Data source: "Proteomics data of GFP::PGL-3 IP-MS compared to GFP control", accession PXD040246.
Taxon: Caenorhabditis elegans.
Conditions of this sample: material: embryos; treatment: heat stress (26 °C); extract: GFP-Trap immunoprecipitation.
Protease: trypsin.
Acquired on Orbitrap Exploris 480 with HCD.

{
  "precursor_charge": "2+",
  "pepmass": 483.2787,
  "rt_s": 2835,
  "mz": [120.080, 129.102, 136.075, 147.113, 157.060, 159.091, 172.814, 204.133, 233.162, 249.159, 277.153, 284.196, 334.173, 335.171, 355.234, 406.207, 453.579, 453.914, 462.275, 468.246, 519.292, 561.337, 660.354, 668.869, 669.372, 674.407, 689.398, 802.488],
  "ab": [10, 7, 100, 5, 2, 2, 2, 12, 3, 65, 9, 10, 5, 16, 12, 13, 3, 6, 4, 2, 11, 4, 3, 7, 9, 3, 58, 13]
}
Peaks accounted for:
- y1, 147.113
- y2, 204.133
- y3, 335.171
- y4, 406.207
- y5, 519.292
- y7, 689.398
- y8, 802.488
- b2, 277.153
- b3, 334.173
- y1-H2O, 129.102
- a2, 249.159
- internal-LGL, 284.196
- internal-GLLA, 355.234
- immonium Y, 136.075
Best hit: YLGLLAMGK
Match probability: 0.99
Modified residues: none
Formula: C45H76N10O11S
Theoretical neutral mass: 964.5416 Da
Precursor mass error: +1.3 ppm
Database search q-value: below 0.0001
Measured neutral mass: 964.543 Da
Residues whose order the peaks leave open: none